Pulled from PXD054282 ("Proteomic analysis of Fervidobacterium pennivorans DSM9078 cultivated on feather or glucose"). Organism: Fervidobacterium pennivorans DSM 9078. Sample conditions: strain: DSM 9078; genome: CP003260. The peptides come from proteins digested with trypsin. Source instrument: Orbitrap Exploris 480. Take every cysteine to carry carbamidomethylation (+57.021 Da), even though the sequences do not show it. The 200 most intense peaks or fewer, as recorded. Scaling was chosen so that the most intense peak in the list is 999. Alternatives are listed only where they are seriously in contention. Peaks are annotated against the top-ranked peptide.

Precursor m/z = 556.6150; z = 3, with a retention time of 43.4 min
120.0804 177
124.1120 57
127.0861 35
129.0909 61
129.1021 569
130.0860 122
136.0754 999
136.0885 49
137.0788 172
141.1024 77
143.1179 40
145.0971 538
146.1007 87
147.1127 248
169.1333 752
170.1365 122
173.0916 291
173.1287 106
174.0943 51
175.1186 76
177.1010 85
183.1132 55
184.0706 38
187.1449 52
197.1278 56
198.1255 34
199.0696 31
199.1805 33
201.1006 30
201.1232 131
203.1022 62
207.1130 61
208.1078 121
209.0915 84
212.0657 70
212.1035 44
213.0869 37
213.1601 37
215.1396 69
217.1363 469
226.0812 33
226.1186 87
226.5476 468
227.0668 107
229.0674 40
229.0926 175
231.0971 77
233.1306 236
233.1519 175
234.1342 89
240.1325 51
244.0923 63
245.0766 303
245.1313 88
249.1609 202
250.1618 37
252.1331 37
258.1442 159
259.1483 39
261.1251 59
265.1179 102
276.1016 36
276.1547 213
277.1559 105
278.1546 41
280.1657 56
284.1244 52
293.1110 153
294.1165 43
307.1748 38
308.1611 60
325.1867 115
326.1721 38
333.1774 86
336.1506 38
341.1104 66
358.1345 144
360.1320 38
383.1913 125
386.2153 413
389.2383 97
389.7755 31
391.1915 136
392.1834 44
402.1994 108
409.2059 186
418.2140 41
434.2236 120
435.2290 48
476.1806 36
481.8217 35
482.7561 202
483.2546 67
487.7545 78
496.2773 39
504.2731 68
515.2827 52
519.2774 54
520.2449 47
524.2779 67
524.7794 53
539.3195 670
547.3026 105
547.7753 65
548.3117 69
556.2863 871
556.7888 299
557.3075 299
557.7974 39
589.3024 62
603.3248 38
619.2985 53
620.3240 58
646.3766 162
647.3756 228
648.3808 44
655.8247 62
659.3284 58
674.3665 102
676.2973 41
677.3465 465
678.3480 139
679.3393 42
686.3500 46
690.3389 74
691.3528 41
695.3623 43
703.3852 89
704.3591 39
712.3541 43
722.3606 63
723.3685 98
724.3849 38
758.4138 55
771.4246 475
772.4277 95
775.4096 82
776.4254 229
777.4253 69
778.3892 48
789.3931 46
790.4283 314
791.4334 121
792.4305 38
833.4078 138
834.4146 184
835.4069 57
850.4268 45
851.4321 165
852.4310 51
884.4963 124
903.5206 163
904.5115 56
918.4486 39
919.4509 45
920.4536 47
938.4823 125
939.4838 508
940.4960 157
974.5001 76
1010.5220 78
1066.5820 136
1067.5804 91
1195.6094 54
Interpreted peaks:
y1 147.1127
y2 276.1547
y4 519.2774
y5 620.3240
y6 677.3465
y7 790.4283
y8 903.5206
y9 1066.5820
y10 1195.6094
y12++ 712.3541
b2 245.1313
y1-H2O 129.1021
y1-NH3 130.0860
y2-H2O 258.1442
y6-H2O 659.3284
y10-H2O++ 589.3024
a2 217.1363
prec++ 834.4146
int NNE 358.1345
int MNN 360.1320
int GTKD 402.1994
immonium Y 136.0754
immonium Y 13C 137.0788
y2-H2O 13C 259.1483
y6 13C 678.3480
y7 13C 791.4334
y7 13C2 792.4305
y9 13C 1067.5804
Best hit: LMNNEYLIGTKDEK
Certainty: 99%
Modified residues: none | Monoisotopic mass: 1666.8236 Da | Share of listed intensity explained: 26% | Protein match: PAS domain S-box (Ferpe_1899, H9UEK5) | Protein positions: 161-174 | Organism: Fervidobacterium pennivorans | Neutral mass: 1666.823 Da | Peptide ends: one end was not made by the enzyme